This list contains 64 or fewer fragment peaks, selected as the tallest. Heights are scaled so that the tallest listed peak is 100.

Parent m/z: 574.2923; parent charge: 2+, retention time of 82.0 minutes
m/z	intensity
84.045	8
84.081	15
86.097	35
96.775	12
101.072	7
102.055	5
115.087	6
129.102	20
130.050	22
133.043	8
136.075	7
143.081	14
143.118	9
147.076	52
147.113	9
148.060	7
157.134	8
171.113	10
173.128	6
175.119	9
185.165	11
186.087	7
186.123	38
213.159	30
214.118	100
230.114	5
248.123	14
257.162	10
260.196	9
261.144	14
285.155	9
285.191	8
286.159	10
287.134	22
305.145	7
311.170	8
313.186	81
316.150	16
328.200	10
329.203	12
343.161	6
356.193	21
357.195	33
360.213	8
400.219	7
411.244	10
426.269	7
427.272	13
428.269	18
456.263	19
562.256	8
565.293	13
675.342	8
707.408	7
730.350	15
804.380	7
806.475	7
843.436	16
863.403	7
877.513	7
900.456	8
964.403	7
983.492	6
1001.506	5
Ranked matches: {"KEQC[Carbamidomethyl]LALGTQ": 0.75, "something else": 0.25}
Precursor neutral mass: 1146.570 Da
Peak identities:
147.076 → y1
248.123 → y2
305.145 → y3
730.350 → b6
843.436 → b7
900.456 → b8
1001.506 → b9
130.050 → y1-NH3
230.114 → y2-H2O
287.134 → y3-H2O
400.219 → y4-H2O
983.492 → b9-H2O
84.045 → immonium E-H2O
84.081 → immonium K-NH3
86.097 → immonium L/I
101.072 → immonium Q
102.055 → immonium E
133.043 → immonium C(cam)

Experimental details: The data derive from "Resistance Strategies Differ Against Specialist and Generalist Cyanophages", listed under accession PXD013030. The sample: organism: Synechococcus; treatment: cyanophage infection. The peptides result from digestion with trypsin. Instrument used: Q Exactive. Fragmentation used: HCD.